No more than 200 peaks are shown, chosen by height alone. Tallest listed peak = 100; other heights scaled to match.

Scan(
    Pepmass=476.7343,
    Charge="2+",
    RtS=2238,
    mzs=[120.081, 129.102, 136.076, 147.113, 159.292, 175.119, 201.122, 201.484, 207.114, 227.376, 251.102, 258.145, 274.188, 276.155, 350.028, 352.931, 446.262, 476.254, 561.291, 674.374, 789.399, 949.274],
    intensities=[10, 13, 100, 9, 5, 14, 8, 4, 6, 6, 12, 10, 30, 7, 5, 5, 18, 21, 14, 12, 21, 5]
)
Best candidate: YDLDGLEK
Estimated confidence: 0.99
Next best: none found
Intensity explained: 65% | Bond coverage: 6 of 7 | Protein's organism: Homo sapiens | Neutral mass: 951.454 Da
Fragment ions: 129.102 y1-H2O; 136.076 immonium Y; 147.113 y1; 251.102 a2; 258.145 y2-H2O; 276.155 y2; 446.262 y4; 561.291 y5; 674.374 y6; 789.399 y7

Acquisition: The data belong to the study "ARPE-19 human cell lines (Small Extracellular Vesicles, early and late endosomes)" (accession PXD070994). In terms of species, the sample is from Homo sapiens. Recorded for this sample: strain: ARPE-19; material: late endosomes; genotype: wild type. Cleaved with trypsin. MS used: Q Exactive HF.